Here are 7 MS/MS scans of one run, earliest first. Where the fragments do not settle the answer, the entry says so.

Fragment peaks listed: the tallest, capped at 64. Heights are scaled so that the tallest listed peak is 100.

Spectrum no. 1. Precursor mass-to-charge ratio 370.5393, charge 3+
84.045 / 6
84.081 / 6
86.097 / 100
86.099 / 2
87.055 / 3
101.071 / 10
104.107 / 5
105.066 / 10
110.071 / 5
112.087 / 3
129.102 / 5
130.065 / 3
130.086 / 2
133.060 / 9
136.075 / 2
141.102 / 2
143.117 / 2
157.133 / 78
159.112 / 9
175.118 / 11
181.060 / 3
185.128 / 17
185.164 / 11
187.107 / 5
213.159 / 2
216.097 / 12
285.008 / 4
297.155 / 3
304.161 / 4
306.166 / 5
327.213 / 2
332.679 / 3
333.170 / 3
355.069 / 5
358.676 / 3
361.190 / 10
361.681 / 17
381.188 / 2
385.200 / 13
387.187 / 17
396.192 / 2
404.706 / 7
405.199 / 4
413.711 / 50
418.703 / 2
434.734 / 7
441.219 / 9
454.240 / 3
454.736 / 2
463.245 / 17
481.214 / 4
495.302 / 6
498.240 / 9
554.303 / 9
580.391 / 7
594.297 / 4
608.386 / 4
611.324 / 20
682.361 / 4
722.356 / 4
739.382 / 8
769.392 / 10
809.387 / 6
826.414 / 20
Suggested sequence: ALVSQLH[Carbamidomethyl]ER 70%
Measured neutral mass: 1108.596 Da
Ion assignments:
84.045 / 6 [E-H2O immonium]
84.081 / 6 [unknown]
86.097 / 100 [L/I immonium]
86.099 / 2 [unknown]
87.055 / 3 [unknown]
101.071 / 10 [Q immonium]
104.107 / 5 [unknown]
105.066 / 10 [unknown]
110.071 / 5 [H immonium]
112.087 / 3 [R-NH3 immonium]
129.102 / 5 [unknown]
130.065 / 3 [unknown]
130.086 / 2 [unknown]
133.060 / 9 [unknown]
136.075 / 2 [unknown]
141.102 / 2 [unknown]
143.117 / 2 [unknown]
157.133 / 78 [a2]
159.112 / 9 [internal-VS-CO]
175.118 / 11 [y1]
181.060 / 3 [unknown]
185.128 / 17 [b2]
185.164 / 11 [internal-LV-CO]
187.107 / 5 [internal-VS]
213.159 / 2 [internal-LV]
216.097 / 12 [internal-SQ]
285.008 / 4 [unknown]
297.155 / 3 [unknown]
304.161 / 4 [y2]
306.166 / 5 [y4(2+)]
327.213 / 2 [unknown]
332.679 / 3 [unknown]
333.170 / 3 [unknown]
355.069 / 5 [unknown]
358.676 / 3 [unknown]
361.190 / 10 [y5-H2O(2+)]
361.681 / 17 [y5-NH3(2+)]
381.188 / 2 [unknown]
385.200 / 13 [unknown]
387.187 / 17 [unknown]
396.192 / 2 [unknown]
404.706 / 7 [y6-H2O(2+)]
405.199 / 4 [y6-NH3(2+)]
413.711 / 50 [y6(2+)]
418.703 / 2 [unknown]
434.734 / 7 [unknown]
441.219 / 9 [unknown]
454.240 / 3 [y7-H2O(2+)]
454.736 / 2 [y7-NH3(2+)]
463.245 / 17 [y7(2+)]
481.214 / 4 [y3-NH3]
495.302 / 6 [unknown]
498.240 / 9 [y3]
554.303 / 9 [unknown]
580.391 / 7 [unknown]
594.297 / 4 [y4-NH3]
608.386 / 4 [unknown]
611.324 / 20 [y4]
682.361 / 4 [unknown]
722.356 / 4 [y5-NH3]
739.382 / 8 [y5]
769.392 / 10 [unknown]
809.387 / 6 [y6-NH3]
826.414 / 20 [y6]

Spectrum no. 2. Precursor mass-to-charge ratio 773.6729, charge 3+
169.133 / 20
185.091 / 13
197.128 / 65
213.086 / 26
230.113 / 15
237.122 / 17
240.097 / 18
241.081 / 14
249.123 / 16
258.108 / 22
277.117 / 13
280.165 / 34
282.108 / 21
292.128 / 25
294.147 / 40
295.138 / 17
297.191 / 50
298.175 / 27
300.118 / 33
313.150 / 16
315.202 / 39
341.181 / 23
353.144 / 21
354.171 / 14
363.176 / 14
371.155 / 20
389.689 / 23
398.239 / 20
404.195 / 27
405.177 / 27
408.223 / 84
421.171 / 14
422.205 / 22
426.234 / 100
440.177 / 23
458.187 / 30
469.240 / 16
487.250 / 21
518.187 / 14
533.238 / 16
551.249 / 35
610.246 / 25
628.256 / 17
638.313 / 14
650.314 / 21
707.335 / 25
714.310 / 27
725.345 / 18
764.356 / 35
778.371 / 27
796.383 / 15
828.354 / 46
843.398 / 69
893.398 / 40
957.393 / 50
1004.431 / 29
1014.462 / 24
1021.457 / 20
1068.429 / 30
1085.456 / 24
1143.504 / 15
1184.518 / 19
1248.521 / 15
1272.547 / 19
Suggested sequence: [Delta:H(2)C(2)]-LGTQPDSASSTYQENYEQM[Oxidation]K 90%
Calculated mass: 2318.0009 Da; Backbone bonds with an ion: 14 of 19; Measured neutral mass: 2317.997 Da
Ion assignments:
169.133 / 20 [a2]
185.091 / 13 [internal-PD-CO]
197.128 / 65 [b2]
213.086 / 26 [internal-PD]
230.113 / 15 [internal-TQ]
237.122 / 17 [unknown]
240.097 / 18 [internal-QE-H2O]
241.081 / 14 [unknown]
249.123 / 16 [unknown]
258.108 / 22 [internal-QE]
277.117 / 13 [unknown]
280.165 / 34 [b3-H2O]
282.108 / 21 [internal-PDS-H2O]
292.128 / 25 [internal-YQ]
294.147 / 40 [y2]
295.138 / 17 [unknown]
297.191 / 50 [unknown]
298.175 / 27 [b3]
300.118 / 33 [internal-PDS]
313.150 / 16 [unknown]
315.202 / 39 [unknown]
341.181 / 23 [unknown]
353.144 / 21 [unknown]
354.171 / 14 [unknown]
363.176 / 14 [unknown]
371.155 / 20 [internal-PDSA]
389.689 / 23 [unknown]
398.239 / 20 [a4]
404.195 / 27 [y3-H2O]
405.177 / 27 [y3-NH3]
408.223 / 84 [b4-H2O]
421.171 / 14 [internal-YQE]
422.205 / 22 [y3]
426.234 / 100 [b4]
440.177 / 23 [unknown]
458.187 / 30 [internal-PDSAS]
469.240 / 16 [unknown]
487.250 / 21 [y4-CH4SO]
518.187 / 14 [unknown]
533.238 / 16 [y4-H2O]
551.249 / 35 [y4]
610.246 / 25 [unknown]
628.256 / 17 [unknown]
638.313 / 14 [b6]
650.314 / 21 [y5-CH4SO]
707.335 / 25 [b7-H2O]
714.310 / 27 [y5]
725.345 / 18 [b7]
764.356 / 35 [y6-CH4SO]
778.371 / 27 [b8-H2O]
796.383 / 15 [b8]
828.354 / 46 [y6]
843.398 / 69 [unknown]
893.398 / 40 [y7-CH4SO]
957.393 / 50 [y7]
1004.431 / 29 [unknown]
1014.462 / 24 [unknown]
1021.457 / 20 [y8-CH4SO]
1068.429 / 30 [y8-NH3]
1085.456 / 24 [y8]
1143.504 / 15 [unknown]
1184.518 / 19 [y9-CH4SO]
1248.521 / 15 [y9]
1272.547 / 19 [unknown]

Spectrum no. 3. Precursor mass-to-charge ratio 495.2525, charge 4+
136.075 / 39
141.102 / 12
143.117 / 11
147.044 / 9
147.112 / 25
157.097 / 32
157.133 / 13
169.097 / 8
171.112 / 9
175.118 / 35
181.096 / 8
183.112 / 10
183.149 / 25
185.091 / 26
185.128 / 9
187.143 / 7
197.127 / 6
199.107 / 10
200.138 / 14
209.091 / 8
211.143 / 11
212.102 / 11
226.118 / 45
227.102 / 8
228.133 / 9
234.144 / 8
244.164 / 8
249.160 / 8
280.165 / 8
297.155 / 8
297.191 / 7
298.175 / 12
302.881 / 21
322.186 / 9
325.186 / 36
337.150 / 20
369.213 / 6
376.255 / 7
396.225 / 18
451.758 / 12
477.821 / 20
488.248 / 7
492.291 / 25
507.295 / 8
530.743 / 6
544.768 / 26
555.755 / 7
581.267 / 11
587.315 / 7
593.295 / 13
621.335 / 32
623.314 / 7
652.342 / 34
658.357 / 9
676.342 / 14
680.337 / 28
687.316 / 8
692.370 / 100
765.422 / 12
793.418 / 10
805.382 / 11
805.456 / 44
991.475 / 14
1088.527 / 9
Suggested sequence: not identified
Measured neutral mass: 1976.981 Da

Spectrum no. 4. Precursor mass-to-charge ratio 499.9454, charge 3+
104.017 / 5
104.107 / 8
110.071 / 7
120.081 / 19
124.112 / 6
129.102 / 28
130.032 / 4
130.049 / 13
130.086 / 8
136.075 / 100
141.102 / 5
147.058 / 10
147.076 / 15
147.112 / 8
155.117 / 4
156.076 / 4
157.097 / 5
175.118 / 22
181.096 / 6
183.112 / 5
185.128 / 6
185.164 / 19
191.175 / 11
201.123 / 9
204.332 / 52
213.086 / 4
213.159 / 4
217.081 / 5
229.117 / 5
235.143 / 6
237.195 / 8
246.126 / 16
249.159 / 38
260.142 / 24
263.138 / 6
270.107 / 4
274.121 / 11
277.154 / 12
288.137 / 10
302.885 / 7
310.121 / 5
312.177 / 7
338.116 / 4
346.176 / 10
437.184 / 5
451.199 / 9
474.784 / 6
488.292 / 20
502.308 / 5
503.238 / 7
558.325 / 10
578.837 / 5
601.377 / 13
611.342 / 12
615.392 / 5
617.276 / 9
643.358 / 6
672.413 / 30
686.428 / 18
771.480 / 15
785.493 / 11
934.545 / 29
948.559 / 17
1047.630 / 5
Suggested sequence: LYC[Carbamidomethyl]IYVAIGQK[Methyl]R 40%
Measured neutral mass: 1496.814 Da
Ion assignments:
104.017 / 5 [unknown]
104.107 / 8 [unknown]
110.071 / 7 [unknown]
120.081 / 19 [unknown]
124.112 / 6 [unknown]
129.102 / 28 [unknown]
130.032 / 4 [unknown]
130.049 / 13 [unknown]
130.086 / 8 [unknown]
136.075 / 100 [Y immonium]
141.102 / 5 [unknown]
147.058 / 10 [unknown]
147.076 / 15 [unknown]
147.112 / 8 [unknown]
155.117 / 4 [unknown]
156.076 / 4 [unknown]
157.097 / 5 [unknown]
175.118 / 22 [y1]
181.096 / 6 [unknown]
183.112 / 5 [unknown]
185.128 / 6 [unknown]
185.164 / 19 [unknown]
191.175 / 11 [unknown]
201.123 / 9 [unknown]
204.332 / 52 [unknown]
213.086 / 4 [unknown]
213.159 / 4 [unknown]
217.081 / 5 [unknown]
229.117 / 5 [unknown]
235.143 / 6 [unknown]
237.195 / 8 [unknown]
246.126 / 16 [unknown]
249.159 / 38 [a2]
260.142 / 24 [unknown]
263.138 / 6 [unknown]
270.107 / 4 [unknown]
274.121 / 11 [unknown]
277.154 / 12 [b2]
288.137 / 10 [unknown]
302.885 / 7 [unknown]
310.121 / 5 [unknown]
312.177 / 7 [unknown]
338.116 / 4 [unknown]
346.176 / 10 [unknown]
437.184 / 5 [b3]
451.199 / 9 [unknown]
474.784 / 6 [y8(2+)]
488.292 / 20 [unknown]
502.308 / 5 [y4]
503.238 / 7 [unknown]
558.325 / 10 [unknown]
578.837 / 5 [unknown]
601.377 / 13 [unknown]
611.342 / 12 [y10(2+)]
615.392 / 5 [y5]
617.276 / 9 [unknown]
643.358 / 6 [unknown]
672.413 / 30 [unknown]
686.428 / 18 [y6]
771.480 / 15 [unknown]
785.493 / 11 [y7]
934.545 / 29 [unknown]
948.559 / 17 [y8]
1047.630 / 5 [unknown]

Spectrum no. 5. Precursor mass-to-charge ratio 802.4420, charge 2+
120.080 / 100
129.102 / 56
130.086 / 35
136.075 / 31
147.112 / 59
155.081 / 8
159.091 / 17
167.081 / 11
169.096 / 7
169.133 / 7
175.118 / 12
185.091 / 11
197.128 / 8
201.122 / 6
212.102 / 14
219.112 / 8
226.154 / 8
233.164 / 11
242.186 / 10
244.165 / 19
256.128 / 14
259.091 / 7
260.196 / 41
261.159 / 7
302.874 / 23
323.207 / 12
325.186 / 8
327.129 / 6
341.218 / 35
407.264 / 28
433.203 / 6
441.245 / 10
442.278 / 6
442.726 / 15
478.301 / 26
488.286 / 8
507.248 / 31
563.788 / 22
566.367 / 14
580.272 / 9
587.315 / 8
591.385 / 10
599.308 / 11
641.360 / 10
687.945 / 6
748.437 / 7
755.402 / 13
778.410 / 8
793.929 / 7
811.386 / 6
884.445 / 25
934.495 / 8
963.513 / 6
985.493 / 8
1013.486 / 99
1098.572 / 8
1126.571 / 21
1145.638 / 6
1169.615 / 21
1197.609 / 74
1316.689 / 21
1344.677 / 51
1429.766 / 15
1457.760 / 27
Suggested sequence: [Acetyl]-RIESLNEEIAFLK 30%
Measured neutral mass: 1602.869 Da
Ion assignments:
120.080 / 100 [F immonium]
129.102 / 56 [y1-H2O]
130.086 / 35 [y1-NH3]
136.075 / 31 [unknown]
147.112 / 59 [y1]
155.081 / 8 [unknown]
159.091 / 17 [unknown]
167.081 / 11 [unknown]
169.096 / 7 [unknown]
169.133 / 7 [unknown]
175.118 / 12 [unknown]
185.091 / 11 [unknown]
197.128 / 8 [unknown]
201.122 / 6 [internal-SL]
212.102 / 14 [unknown]
219.112 / 8 [internal-AF]
226.154 / 8 [unknown]
233.164 / 11 [internal-FL-CO]
242.186 / 10 [y2-H2O]
244.165 / 19 [unknown]
256.128 / 14 [unknown]
259.091 / 7 [internal-EE]
260.196 / 41 [y2]
261.159 / 7 [internal-FL]
302.874 / 23 [unknown]
323.207 / 12 [unknown]
325.186 / 8 [unknown]
327.129 / 6 [unknown]
341.218 / 35 [unknown]
407.264 / 28 [y3]
433.203 / 6 [unknown]
441.245 / 10 [b3]
442.278 / 6 [unknown]
442.726 / 15 [b7(2+)]
478.301 / 26 [y4]
488.286 / 8 [unknown]
507.248 / 31 [b8(2+)]
563.788 / 22 [b9(2+)]
566.367 / 14 [unknown]
580.272 / 9 [unknown]
587.315 / 8 [unknown]
591.385 / 10 [y5]
599.308 / 11 [b10(2+)]
641.360 / 10 [b5]
687.945 / 6 [unknown]
748.437 / 7 [unknown]
755.402 / 13 [b6]
778.410 / 8 [unknown]
793.929 / 7 [prec-NH3(2+)]
811.386 / 6 [unknown]
884.445 / 25 [b7]
934.495 / 8 [unknown]
963.513 / 6 [y8]
985.493 / 8 [a8]
1013.486 / 99 [b8]
1098.572 / 8 [a9]
1126.571 / 21 [b9]
1145.638 / 6 [unknown]
1169.615 / 21 [a10]
1197.609 / 74 [b10]
1316.689 / 21 [a11]
1344.677 / 51 [b11]
1429.766 / 15 [a12]
1457.760 / 27 [b12]

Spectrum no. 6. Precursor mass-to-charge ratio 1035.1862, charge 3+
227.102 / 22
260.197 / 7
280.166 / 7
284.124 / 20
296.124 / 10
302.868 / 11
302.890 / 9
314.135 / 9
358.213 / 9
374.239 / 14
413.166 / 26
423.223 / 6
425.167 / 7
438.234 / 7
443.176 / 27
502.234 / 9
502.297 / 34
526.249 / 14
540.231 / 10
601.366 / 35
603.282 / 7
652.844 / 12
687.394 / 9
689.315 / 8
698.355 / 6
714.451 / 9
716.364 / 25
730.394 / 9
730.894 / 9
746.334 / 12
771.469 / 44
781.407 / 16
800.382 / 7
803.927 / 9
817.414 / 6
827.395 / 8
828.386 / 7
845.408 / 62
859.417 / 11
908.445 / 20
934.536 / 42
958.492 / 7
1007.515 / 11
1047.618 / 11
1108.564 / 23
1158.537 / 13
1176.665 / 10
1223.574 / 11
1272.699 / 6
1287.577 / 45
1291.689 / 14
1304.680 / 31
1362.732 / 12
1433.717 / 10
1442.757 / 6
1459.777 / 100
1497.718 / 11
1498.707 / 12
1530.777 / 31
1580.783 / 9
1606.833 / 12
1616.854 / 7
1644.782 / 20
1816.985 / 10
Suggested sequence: [Formyl]-KMDVTIEPSEEPLFPADELYGIVGANLK 80%
Measured neutral mass: 3102.537 Da
Ion assignments:
227.102 / 22 [internal-EP]
260.197 / 7 [y2]
280.166 / 7 [unknown]
284.124 / 20 [internal-PAD]
296.124 / 10 [internal-EPS-H2O]
302.868 / 11 [unknown]
302.890 / 9 [unknown]
314.135 / 9 [internal-EPS]
358.213 / 9 [internal-PLF]
374.239 / 14 [y3]
413.166 / 26 [internal-PADE]
423.223 / 6 [unknown]
425.167 / 7 [unknown]
438.234 / 7 [unknown]
443.176 / 27 [internal-EPSE]
502.234 / 9 [b4]
502.297 / 34 [y5]
526.249 / 14 [internal-PADEL]
540.231 / 10 [internal-PSEEP]
601.366 / 35 [y6]
603.282 / 7 [b5]
652.844 / 12 [unknown]
687.394 / 9 [unknown]
689.315 / 8 [internal-PADELY]
698.355 / 6 [b6-H2O]
714.451 / 9 [y7]
716.364 / 25 [b6]
730.394 / 9 [y14(2+)]
730.894 / 9 [y14(2+) isotope]
746.334 / 12 [unknown]
771.469 / 44 [y8]
781.407 / 16 [unknown]
800.382 / 7 [unknown]
803.927 / 9 [y15(2+)]
817.414 / 6 [a7]
827.395 / 8 [b7-H2O]
828.386 / 7 [b7-NH3]
845.408 / 62 [b7]
859.417 / 11 [unknown]
908.445 / 20 [unknown]
934.536 / 42 [y9]
958.492 / 7 [unknown]
1007.515 / 11 [unknown]
1047.618 / 11 [y10]
1108.564 / 23 [unknown]
1158.537 / 13 [b10]
1176.665 / 10 [y11]
1223.574 / 11 [unknown]
1272.699 / 6 [unknown]
1287.577 / 45 [b11]
1291.689 / 14 [y12]
1304.680 / 31 [unknown]
1362.732 / 12 [y13]
1433.717 / 10 [unknown]
1442.757 / 6 [y14-NH3]
1459.777 / 100 [y14]
1497.718 / 11 [b13]
1498.707 / 12 [unknown]
1530.777 / 31 [unknown]
1580.783 / 9 [unknown]
1606.833 / 12 [y15]
1616.854 / 7 [unknown]
1644.782 / 20 [b14]
1816.985 / 10 [y17]

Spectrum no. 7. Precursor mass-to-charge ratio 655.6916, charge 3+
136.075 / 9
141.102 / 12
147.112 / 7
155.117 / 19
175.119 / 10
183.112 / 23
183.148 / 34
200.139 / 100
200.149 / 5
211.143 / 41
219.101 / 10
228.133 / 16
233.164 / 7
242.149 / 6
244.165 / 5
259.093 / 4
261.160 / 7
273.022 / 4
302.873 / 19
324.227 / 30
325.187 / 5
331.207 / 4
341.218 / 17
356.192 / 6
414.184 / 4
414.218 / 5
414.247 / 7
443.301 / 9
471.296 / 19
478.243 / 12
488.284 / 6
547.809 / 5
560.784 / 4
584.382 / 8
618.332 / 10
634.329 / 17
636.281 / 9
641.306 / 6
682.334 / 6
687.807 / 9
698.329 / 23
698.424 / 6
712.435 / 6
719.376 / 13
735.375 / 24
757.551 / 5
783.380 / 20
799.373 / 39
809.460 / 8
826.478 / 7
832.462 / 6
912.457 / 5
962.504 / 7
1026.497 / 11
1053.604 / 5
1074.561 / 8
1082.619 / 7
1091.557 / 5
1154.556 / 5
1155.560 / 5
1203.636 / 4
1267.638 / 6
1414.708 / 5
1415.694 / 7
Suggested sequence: NIPLLFLQNITGFM[Dioxidation]VGR 90%
Formula: C90H145N23O24S; Calculated mass: 1964.0554 Da; Backbone bonds with an ion: 12 of 16; Measured neutral mass: 1964.053 Da
Ion assignments:
136.075 / 9 [unknown]
141.102 / 12 [unknown]
147.112 / 7 [unknown]
155.117 / 19 [unknown]
175.119 / 10 [y1]
183.112 / 23 [unknown]
183.148 / 34 [unknown]
200.139 / 100 [a2]
200.149 / 5 [unknown]
211.143 / 41 [unknown]
219.101 / 10 [unknown]
228.133 / 16 [b2]
233.164 / 7 [unknown]
242.149 / 6 [unknown]
244.165 / 5 [unknown]
259.093 / 4 [unknown]
261.160 / 7 [unknown]
273.022 / 4 [unknown]
302.873 / 19 [unknown]
324.227 / 30 [internal-IPL]
325.187 / 5 [b3]
331.207 / 4 [y3]
341.218 / 17 [unknown]
356.192 / 6 [internal-LQN]
414.184 / 4 [unknown]
414.218 / 5 [unknown]
414.247 / 7 [unknown]
443.301 / 9 [unknown]
471.296 / 19 [internal-PLLF]
478.243 / 12 [unknown]
488.284 / 6 [unknown]
547.809 / 5 [unknown]
560.784 / 4 [unknown]
584.382 / 8 [internal-PLLFL]
618.332 / 10 [unknown]
634.329 / 17 [y11(2+)]
636.281 / 9 [unknown]
641.306 / 6 [y5]
682.334 / 6 [unknown]
687.807 / 9 [unknown]
698.329 / 23 [y6]
698.424 / 6 [b6]
712.435 / 6 [internal-PLLFLQ]
719.376 / 13 [unknown]
735.375 / 24 [unknown]
757.551 / 5 [unknown]
783.380 / 20 [unknown]
799.373 / 39 [y7]
809.460 / 8 [unknown]
826.478 / 7 [unknown]
832.462 / 6 [unknown]
912.457 / 5 [y8]
962.504 / 7 [unknown]
1026.497 / 11 [y9]
1053.604 / 5 [b9]
1074.561 / 8 [unknown]
1082.619 / 7 [unknown]
1091.557 / 5 [unknown]
1154.556 / 5 [y10]
1155.560 / 5 [y10 isotope]
1203.636 / 4 [unknown]
1267.638 / 6 [y11]
1414.708 / 5 [y12]
1415.694 / 7 [unknown]

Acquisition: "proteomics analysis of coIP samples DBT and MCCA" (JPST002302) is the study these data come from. The sample analysed here came from Mus musculus. Co-immunoprecipitation proteomics from mouse hearts to examine interaction partners of BCKDH complex component DBT and of MCCA in wild type versus mitolnc-deficient mice. Specific antibody pull-downs are compared with IgG control pull-downs, with three biological replicates per group, each analysed as several runs. Heart lysates in RIPA buffer immunoprecipitated with anti-DBT, anti-MCCA or IgG on protein G beads; tryptic peptides analysed label-free by nanoLC C18 on Q Exactive HF, positive ESI, data-dependent acquisition. The sample: genotype: wild type; treatment: anti-MCCA antibody pull-down. Proteolysis was carried out with trypsin. The peptide ions were fragmented by HCD.